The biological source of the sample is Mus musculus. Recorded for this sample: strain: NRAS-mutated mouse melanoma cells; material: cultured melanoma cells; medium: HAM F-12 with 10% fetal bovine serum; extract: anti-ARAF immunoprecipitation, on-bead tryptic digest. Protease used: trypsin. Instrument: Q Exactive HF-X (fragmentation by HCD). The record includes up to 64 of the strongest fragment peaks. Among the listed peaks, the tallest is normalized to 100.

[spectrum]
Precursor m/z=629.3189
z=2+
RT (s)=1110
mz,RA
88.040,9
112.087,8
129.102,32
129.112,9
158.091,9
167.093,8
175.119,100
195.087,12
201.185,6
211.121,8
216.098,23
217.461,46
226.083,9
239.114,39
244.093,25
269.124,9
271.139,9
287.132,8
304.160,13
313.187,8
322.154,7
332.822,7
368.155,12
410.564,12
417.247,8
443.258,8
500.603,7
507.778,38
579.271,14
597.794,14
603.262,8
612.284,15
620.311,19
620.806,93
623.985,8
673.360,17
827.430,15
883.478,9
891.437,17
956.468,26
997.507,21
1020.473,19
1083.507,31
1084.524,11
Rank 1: NENARQQLER (near certain)
Elemental formula: C49H84N20O19
Backbone bonds with an ion: 5 of 9
Protein: Myosin-9 (Myh9, Q8VDD5)
Protein positions: 1776-1785
Measured neutral mass: 1256.623 Da
Explained peaks:
imm. R-NH3 112.087
imm. R 129.112
y1-NH3 158.091
y1 175.119
a2 216.098
b2-H2O 226.083
b2 244.093
y2-NH3 287.132
y2 304.160
y3 417.247
y8++ 507.778
precursor-H2O++ 620.311
precursor-NH3++ 620.806
y5 673.360
y7-NH3 883.478
y8-NH3 997.507
b9 1083.507